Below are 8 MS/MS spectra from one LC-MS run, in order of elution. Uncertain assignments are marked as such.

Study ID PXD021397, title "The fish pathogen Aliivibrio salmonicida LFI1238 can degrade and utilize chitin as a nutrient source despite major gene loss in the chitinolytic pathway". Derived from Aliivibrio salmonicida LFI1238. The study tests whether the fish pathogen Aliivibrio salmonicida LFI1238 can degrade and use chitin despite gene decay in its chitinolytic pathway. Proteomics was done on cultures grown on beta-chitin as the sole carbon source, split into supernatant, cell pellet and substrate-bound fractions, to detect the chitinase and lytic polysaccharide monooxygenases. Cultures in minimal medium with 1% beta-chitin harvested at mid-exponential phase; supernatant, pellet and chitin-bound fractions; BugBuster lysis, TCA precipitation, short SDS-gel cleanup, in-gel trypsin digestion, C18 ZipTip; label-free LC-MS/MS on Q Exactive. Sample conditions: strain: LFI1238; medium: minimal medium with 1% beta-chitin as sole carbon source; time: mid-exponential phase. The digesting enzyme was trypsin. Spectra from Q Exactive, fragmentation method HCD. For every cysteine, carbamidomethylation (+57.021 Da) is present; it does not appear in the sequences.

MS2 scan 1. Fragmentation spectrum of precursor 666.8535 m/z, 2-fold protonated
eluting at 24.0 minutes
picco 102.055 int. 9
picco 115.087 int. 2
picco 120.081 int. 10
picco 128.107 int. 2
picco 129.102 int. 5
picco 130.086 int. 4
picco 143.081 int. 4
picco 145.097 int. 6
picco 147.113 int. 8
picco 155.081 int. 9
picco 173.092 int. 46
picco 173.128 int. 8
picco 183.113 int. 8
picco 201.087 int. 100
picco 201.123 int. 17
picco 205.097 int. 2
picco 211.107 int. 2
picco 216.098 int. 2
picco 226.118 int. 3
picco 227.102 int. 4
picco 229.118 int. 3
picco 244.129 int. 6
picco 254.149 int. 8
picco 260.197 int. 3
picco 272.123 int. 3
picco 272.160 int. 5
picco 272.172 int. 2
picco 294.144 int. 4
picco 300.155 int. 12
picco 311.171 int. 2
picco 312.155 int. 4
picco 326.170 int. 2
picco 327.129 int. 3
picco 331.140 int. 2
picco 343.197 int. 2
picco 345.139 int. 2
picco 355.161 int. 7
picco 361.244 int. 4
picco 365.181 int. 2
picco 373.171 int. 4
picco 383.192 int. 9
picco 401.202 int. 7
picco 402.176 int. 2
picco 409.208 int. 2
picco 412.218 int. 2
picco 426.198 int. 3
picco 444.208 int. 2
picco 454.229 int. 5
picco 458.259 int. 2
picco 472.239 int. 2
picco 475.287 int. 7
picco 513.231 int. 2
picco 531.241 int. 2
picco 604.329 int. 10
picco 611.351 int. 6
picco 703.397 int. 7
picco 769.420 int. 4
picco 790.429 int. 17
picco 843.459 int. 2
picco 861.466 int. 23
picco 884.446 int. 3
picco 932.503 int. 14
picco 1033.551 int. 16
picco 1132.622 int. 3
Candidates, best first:
* AEVTAASVENTIK: very strong
Modified residues: none | Theoretical neutral mass: 1331.6933 Da | Source protein: Immunogenic protein (VSAL_I1229, B6EJP9) | Position in protein: 58-70 | Order taken from the database: A1-E2
Peak labels:
imm E	102.055
AA-CO internal	115.087
y1-H2O	129.102
y1-NH3	130.086
AA internal	143.081
y1	147.113
a2	173.092
VT-CO internal	173.128
VT-H2O internal	183.113
b2	201.087
VT internal	201.123
EV-H2O internal	211.107
NT internal	216.098
TAA-H2O internal	226.118
EV internal	229.118
TAA internal	244.129
y2	260.197
a3	272.160
b3	300.155
ENT-H2O internal	327.129
y6-H2O++	343.197
ENT internal	345.139
y3	361.244
b4-H2O	383.192
b4	401.202
VENT internal	444.208
b5-H2O	454.229
y4-NH3	458.259
b5	472.239
y4	475.287
y5	604.329
y6	703.397
y7	790.429
y8-H2O	843.459
y8	861.466
y9	932.503
y10	1033.551
y11	1132.622

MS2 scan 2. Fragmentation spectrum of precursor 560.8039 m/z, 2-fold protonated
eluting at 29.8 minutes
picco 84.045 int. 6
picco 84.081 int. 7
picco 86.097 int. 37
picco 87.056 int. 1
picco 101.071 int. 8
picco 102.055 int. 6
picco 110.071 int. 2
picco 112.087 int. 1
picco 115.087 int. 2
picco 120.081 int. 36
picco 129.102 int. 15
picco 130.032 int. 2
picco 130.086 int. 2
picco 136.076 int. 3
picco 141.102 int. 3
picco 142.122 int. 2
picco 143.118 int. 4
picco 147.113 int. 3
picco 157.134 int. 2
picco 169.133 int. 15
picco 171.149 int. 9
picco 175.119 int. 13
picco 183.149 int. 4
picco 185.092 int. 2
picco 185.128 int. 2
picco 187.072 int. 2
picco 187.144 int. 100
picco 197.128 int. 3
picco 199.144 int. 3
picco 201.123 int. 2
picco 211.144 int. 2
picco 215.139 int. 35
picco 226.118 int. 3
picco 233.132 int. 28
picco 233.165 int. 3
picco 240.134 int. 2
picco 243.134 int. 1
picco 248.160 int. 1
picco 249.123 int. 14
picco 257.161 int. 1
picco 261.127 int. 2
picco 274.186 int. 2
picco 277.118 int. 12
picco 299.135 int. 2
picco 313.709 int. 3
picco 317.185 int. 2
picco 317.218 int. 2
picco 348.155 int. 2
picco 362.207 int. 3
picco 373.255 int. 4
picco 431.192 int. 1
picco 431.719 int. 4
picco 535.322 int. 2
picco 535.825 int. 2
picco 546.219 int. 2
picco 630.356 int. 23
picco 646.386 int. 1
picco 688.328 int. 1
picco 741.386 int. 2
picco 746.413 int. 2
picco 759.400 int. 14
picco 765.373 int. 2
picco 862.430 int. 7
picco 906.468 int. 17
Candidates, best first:
* TLFEAGEVVR: very strong
Modified residues: none | Theoretical neutral mass: 1119.5924 Da | Source protein: Transcription termination/antitermination protein NusG (nusG, B6ENR8) | Position in protein: 126-135 | Order taken from the database: T1-L2, A5-E7
Peak labels:
imm E-H2O	84.045
imm L/I	86.097
imm E	102.055
imm R-NH3	112.087
imm F	120.081
VV-CO internal	171.149
y1	175.119
GE internal	187.072
a2	187.144
b2-H2O	197.128
VV internal	199.144
b2	215.139
FE-CO internal	249.123
y2-NH3	257.161
y2	274.186
FE internal	277.118
FEA internal	348.155
b3	362.207
y3	373.255
y6	630.356
y7-H2O	741.386
y7	759.400
y8	906.468

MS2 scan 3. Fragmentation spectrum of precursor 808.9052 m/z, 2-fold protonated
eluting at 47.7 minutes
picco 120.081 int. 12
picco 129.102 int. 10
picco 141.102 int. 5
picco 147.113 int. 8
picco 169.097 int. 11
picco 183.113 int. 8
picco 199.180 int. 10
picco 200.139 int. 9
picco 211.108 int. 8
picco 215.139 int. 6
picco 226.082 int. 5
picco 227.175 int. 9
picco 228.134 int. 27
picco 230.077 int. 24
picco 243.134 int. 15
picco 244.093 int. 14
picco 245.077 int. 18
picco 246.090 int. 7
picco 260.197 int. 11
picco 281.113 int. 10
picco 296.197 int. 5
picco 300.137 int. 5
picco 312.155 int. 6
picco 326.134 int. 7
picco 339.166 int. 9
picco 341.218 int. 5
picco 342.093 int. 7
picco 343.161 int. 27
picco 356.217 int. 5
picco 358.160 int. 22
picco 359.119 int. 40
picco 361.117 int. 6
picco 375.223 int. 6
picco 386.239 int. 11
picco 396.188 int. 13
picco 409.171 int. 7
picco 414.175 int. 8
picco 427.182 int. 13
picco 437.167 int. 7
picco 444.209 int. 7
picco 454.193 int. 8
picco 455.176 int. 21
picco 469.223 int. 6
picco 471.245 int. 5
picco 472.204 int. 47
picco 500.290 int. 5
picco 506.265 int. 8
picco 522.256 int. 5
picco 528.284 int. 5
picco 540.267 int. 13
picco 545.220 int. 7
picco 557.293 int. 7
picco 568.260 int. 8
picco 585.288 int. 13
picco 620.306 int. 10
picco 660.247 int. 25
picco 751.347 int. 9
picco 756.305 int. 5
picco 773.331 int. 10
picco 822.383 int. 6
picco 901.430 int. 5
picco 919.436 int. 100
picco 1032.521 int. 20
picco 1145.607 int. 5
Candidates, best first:
* INDELLPAMNMDLK: very strong
Modified residues: none | Theoretical neutral mass: 1615.7950 Da | Source protein: glycerophosphodiester phosphodiesterase (glpQ, B6EMY9) | Position in protein: 211-224 | Order taken from the database: I1-N2
Peak labels:
y1-H2O	129.102
PA-CO internal	141.102
y1	147.113
PA internal	169.097
LL-CO internal	199.180
a2	200.139
b2-NH3	211.108
EL-CO internal	215.139
LL internal	227.175
b2	228.134
ND internal	230.077
EL internal	243.134
DE internal	245.077
MN internal	246.090
y2	260.197
PAM internal	300.137
b3-NH3	326.134
b3	343.161
ELL internal	356.217
DEL internal	358.160
NDE internal	359.119
NMD internal	361.117
y3	375.223
a4	444.209
b4-H2O	454.193
b4-NH3	455.176
DELL internal	471.245
b4	472.204
y4	506.265
PAMNM internal	545.220
a5	557.293
b5-NH3	568.260
b5	585.288
y5	620.306
PAMNMD internal	660.247
y6	751.347
y7	822.383
y8-H2O	901.430
y8	919.436
y9	1032.521
y10	1145.607

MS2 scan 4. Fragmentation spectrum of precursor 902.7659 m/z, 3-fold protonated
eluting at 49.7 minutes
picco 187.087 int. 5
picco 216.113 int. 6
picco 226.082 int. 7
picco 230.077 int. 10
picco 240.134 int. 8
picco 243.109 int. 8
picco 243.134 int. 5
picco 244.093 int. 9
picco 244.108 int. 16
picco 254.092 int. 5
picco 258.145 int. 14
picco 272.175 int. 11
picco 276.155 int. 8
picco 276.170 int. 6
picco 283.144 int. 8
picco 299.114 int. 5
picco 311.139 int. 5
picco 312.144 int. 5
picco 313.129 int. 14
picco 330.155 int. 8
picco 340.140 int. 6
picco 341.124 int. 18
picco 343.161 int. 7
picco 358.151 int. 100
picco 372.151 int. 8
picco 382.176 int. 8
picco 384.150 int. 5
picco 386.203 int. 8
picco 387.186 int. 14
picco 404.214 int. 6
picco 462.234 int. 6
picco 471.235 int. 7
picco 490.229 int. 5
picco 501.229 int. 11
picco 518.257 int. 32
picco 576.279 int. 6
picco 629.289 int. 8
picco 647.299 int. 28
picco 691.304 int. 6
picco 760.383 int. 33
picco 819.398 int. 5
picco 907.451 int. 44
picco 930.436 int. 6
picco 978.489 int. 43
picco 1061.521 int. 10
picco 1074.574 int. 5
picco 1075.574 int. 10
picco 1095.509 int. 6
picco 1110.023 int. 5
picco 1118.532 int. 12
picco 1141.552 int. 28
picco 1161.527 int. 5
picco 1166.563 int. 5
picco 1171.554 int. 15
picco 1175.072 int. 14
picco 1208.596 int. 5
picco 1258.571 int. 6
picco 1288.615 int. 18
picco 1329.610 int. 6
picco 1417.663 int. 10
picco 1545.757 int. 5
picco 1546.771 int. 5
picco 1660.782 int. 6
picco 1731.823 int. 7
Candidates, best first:
* NGWIDNFKADKEFYAFLENQEK: very strong
Modified residues: none | Theoretical neutral mass: 2705.2762 Da | Source protein: Exported protein (VSAL_I2192, B6EIK7) | Position in protein: 294-315 | Order taken from the database: N1-W3, D5-K8, E21-K22
Peak labels:
GW-CO internal	216.113
EN-H2O internal	226.082
DN internal	230.077
NQ internal	243.109
LE internal	243.134
EN internal	244.093
GW internal	244.108
y2-H2O	258.145
y2	276.155
FK internal	276.170
FY-CO internal	283.144
FY internal	311.139
a3	330.155
b3-H2O	340.140
b3-NH3	341.124
IDN internal	343.161
b3	358.151
ENQ internal	372.151
FYA internal	382.176
y3-H2O	386.203
y3-NH3	387.186
y3	404.214
FKAD internal	462.234
b4	471.235
IDNF internal	490.229
y4-NH3	501.229
y4	518.257
y5-H2O	629.289
y5	647.299
y6	760.383
y7	907.451
y8	978.489
y18-NH3++	1110.023
y18++	1118.532
y9	1141.552
b10	1161.527
y19-NH3++	1166.563
y19++	1175.072
y10	1288.615
y11	1417.663
y12	1545.757
y12 isotope	1546.771
y13	1660.782
y14	1731.823

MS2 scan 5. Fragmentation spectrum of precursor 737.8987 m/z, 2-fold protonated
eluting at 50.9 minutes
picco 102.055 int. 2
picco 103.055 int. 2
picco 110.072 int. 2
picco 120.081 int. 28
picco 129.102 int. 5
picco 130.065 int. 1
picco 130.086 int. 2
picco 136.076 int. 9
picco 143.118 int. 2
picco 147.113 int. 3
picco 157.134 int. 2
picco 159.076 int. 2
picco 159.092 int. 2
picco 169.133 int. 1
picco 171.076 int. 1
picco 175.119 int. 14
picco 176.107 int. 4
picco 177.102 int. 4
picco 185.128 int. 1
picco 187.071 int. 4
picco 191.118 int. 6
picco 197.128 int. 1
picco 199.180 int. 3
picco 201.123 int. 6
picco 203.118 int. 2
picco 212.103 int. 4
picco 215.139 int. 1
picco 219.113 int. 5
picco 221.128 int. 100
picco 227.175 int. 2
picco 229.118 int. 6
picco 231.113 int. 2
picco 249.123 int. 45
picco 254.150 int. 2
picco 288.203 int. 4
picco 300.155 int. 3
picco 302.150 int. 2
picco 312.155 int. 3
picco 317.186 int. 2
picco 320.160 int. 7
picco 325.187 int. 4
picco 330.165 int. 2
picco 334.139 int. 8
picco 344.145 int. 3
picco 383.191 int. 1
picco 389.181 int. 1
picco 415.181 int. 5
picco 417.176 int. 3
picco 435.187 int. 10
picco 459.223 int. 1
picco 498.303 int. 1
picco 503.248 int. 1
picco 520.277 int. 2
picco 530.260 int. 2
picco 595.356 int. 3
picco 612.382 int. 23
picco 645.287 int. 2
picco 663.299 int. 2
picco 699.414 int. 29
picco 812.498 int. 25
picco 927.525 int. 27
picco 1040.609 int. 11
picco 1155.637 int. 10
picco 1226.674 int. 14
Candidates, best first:
* TFADLDLSPNLLR: very strong
Modified residues: none | Theoretical neutral mass: 1473.7827 Da | Source protein: ATP-dependent RNA helicase SrmB (srmB, B6EMW4) | Position in protein: 4-16 | Order taken from the database: T1-F2, P9-L11
Peak labels:
imm F	120.081
AD-CO internal	159.076
y1	175.119
AD internal	187.071
FA-CO internal	191.118
LL-CO internal	199.180
LS internal	201.123
PN internal	212.103
FA internal	219.113
a2	221.128
LL internal	227.175
DL internal	229.118
b2-H2O	231.113
b2	249.123
y2	288.203
ADL internal	300.155
b3-H2O	302.150
b3	320.160
PNL internal	325.187
FAD internal	334.139
DLD internal	344.145
ADLD internal	415.181
b4-H2O	417.176
b4	435.187
y4-NH3	498.303
b5-H2O	530.260
y5-NH3	595.356
y5	612.382
b6-H2O	645.287
b6	663.299
y6	699.414
y7	812.498
y8	927.525
y9	1040.609
y10	1155.637
y11	1226.674

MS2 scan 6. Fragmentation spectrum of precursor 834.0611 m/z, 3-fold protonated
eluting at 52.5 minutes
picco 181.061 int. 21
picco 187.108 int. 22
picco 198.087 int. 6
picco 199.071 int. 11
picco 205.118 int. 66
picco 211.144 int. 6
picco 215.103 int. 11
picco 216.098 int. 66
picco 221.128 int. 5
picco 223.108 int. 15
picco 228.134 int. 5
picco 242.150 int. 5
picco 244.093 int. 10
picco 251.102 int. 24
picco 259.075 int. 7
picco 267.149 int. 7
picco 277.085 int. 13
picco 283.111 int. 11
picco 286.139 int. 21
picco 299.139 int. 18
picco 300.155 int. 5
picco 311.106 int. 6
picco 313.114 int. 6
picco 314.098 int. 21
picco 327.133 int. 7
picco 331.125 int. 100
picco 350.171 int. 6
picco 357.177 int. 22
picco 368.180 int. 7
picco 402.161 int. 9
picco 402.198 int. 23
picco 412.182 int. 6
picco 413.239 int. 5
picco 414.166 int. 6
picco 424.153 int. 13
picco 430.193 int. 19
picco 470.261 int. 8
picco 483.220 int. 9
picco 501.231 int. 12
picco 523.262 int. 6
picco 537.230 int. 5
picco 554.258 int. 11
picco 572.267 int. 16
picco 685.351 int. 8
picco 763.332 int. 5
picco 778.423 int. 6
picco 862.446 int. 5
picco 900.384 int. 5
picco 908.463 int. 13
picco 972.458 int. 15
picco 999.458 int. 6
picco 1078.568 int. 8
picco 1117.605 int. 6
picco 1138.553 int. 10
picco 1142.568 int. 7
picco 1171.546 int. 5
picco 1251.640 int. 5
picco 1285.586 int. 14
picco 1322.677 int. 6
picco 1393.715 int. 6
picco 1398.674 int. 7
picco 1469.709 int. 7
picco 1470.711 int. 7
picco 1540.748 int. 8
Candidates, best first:
* SQDVAAINTAVHPLEFEM(ox)YYSV: strong
Modified residues: oxidation on M18 | Theoretical neutral mass: 2499.1628 Da | Source protein: Glutamine synthetase (glnA, B6EGQ9) | Position in protein: 448-469 | Order taken from the database: S1-Q2, N8-Y19, S21-V22
Peak labels:
y2-H2O	187.108
b2-H2O	198.087
b2-NH3	199.071
y2	205.118
PL internal	211.144
DV internal	215.103
b2	216.098
YS-CO internal	223.108
IN internal	228.134
VAA internal	242.150
QD internal	244.093
YS internal	251.102
EM(ox)-H2O internal	259.075
EM(ox) internal	277.085
M(ox)Y-CO internal	283.111
DVA internal	286.139
YY-CO internal	299.139
M(ox)Y internal	311.106
b3-H2O	313.114
b3-NH3	314.098
YY internal	327.133
b3	331.125
y3-H2O	350.171
DVAA internal	357.177
y3	368.180
a4	402.198
b4-H2O	412.182
YYS internal	414.166
FEM(ox) internal	424.153
b4	430.193
b5-H2O	483.220
b5	501.231
b6-H2O	554.258
b6	572.267
b7	685.351
PLEFEM(ox) internal	763.332

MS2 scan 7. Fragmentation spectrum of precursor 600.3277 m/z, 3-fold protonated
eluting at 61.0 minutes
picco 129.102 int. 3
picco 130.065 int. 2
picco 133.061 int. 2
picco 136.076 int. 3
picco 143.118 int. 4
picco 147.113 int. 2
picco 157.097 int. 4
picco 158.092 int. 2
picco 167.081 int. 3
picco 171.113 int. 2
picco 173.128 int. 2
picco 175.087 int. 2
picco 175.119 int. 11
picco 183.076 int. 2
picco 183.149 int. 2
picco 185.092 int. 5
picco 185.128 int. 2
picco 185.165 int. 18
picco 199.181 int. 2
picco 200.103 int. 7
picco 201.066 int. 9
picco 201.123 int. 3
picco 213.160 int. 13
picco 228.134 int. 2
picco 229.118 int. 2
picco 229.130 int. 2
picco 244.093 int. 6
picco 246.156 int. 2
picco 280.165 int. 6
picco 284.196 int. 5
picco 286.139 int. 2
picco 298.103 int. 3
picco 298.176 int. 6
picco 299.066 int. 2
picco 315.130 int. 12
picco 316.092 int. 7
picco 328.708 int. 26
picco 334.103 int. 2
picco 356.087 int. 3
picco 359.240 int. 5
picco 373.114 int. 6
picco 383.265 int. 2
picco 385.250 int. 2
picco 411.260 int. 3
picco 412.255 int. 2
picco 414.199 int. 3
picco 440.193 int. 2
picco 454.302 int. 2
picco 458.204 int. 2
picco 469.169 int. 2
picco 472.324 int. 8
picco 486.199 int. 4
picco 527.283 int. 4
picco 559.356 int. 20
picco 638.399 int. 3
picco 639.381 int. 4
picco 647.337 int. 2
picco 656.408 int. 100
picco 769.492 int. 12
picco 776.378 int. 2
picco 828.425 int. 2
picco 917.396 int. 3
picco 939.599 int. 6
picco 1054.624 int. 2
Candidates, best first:
* LNAVAEEM(ox)GVIAPISLR: weak
* LNAVAEEM(ox)GVIPAISLR: very weak
The order of two neighbouring residues is in doubt.
Peak labels (first sequence):
GV-CO internal	129.102
AV-CO internal	143.118
GV internal	157.097
y1-NH3	158.092
AV internal	171.113
IS-CO internal	173.128
y1	175.119
IA internal	185.128
VI-CO internal	185.165
IS internal	201.123
VI internal	213.160
b2	228.134
PIS-H2O internal	280.165
VIA internal	284.196
PIS internal	298.176
y6++	328.708
y7++	385.250
PISL internal	411.260
y6-H2O	638.399
y6-NH3	639.381
y6	656.408
y7	769.492

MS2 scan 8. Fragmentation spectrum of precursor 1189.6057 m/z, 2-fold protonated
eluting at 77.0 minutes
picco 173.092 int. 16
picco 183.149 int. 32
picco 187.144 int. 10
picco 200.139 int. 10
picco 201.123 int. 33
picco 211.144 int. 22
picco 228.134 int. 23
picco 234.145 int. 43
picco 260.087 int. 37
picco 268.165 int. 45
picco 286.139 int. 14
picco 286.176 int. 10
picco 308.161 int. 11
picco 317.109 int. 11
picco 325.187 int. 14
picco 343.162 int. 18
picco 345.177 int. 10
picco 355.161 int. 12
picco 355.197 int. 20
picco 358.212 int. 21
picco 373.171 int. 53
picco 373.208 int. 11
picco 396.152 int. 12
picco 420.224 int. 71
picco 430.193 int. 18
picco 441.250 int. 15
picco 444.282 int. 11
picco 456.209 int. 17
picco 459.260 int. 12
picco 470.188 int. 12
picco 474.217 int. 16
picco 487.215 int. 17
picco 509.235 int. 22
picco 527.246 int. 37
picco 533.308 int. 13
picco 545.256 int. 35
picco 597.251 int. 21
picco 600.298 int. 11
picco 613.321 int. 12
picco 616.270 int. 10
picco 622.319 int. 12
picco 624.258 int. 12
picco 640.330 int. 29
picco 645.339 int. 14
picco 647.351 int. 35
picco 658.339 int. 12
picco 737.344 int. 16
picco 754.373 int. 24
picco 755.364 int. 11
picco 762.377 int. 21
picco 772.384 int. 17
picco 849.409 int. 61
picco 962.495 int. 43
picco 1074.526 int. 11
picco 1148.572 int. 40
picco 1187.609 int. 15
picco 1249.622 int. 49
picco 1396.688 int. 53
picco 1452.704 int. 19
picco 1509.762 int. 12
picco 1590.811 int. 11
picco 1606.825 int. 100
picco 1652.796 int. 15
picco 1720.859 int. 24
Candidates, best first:
* ATLSGDLNPIFTWLSDNIWSK: very strong
Modified residues: none | Theoretical neutral mass: 2377.1954 Da | Source protein: Metal-dependent carboxypeptidase (VSAL_I1800, B6ENJ5) | Position in protein: 441-461 | Order taken from the database: A1-T2, G5-D6, S20-K21
Peak labels:
b2	173.092
PI-CO internal	183.149
LN-CO internal	200.139
LS internal	201.123
PI internal	211.144
LN internal	228.134
y2	234.145
SGD internal	260.087
b3-H2O	268.165
GDL internal	286.139
b3	286.176
SDN internal	317.109
LNP internal	325.187
DLN internal	343.162
b4-H2O	355.197
PIF internal	358.212
LSGD internal	373.171
b4	373.208
y3	420.224
LSDN internal	430.193
PIFT internal	459.260
b6-H2O	527.246
y4	533.308
b6	545.256
b7-H2O	640.330
PIFTW internal	645.339
y5	647.351
b7	658.339
b8-H2O	754.373
y6	762.377
b8	772.384
y7	849.409
y8	962.495
y9	1148.572
y10	1249.622
y11	1396.688
y12	1509.762
y13	1606.825
y14	1720.859